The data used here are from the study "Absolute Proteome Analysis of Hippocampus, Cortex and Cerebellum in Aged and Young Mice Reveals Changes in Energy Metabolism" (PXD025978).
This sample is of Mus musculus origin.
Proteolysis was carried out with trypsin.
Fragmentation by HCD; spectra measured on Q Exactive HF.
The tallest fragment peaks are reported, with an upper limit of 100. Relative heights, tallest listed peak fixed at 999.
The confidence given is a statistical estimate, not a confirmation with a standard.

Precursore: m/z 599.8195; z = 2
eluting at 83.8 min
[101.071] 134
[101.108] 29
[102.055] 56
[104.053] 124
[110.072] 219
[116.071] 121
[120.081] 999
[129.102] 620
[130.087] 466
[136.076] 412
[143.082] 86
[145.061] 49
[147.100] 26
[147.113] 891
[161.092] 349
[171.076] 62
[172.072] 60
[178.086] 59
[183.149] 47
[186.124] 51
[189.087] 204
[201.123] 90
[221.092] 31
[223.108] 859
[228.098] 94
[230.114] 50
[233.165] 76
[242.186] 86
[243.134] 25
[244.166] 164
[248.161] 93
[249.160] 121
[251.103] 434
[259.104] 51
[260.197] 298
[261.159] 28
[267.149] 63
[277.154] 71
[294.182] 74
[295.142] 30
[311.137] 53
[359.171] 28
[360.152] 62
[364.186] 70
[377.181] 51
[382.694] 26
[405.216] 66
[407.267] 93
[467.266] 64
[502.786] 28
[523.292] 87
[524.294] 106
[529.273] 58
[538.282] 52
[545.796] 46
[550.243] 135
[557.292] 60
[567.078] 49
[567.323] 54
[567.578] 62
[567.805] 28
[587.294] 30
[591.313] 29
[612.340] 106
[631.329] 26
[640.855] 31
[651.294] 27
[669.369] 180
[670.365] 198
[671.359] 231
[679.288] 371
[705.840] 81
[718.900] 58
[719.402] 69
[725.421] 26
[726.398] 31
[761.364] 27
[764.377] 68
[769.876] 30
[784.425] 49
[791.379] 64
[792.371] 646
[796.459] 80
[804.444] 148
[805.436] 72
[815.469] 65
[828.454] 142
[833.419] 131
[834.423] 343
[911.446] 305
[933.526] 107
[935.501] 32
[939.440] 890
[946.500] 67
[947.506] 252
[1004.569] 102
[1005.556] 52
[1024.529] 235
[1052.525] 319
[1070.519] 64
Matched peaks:
immonium K	101.108
immonium E	102.055
immonium M	104.053
immonium F	120.081
y1-H2O	129.102
y1-NH3	130.087
y1	147.113
y2-H2O	242.186
y2	260.197
y3	407.267
b4	550.243
a5	651.294
b5	679.288
a6	764.377
b6	792.371
a7	911.446
b7	939.440
a8	1024.529
b8	1052.525
Putative IDs:
1. MRFDEIFLK (prob. 0.98)
PTMs: none
Molecular formula: C56H87N13O14S
Monoisotopic mass: 1197.6216 Da
Share of listed intensity explained: 45%
Cleavages seen: 5 of 8
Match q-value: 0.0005
Protein match: Epidermal growth factor receptor substrate 15-like 1 (Eps15l1, Q60902)
Location: 275-283
Taxon: Mus musculus
Stretches of unproven order: M1-D4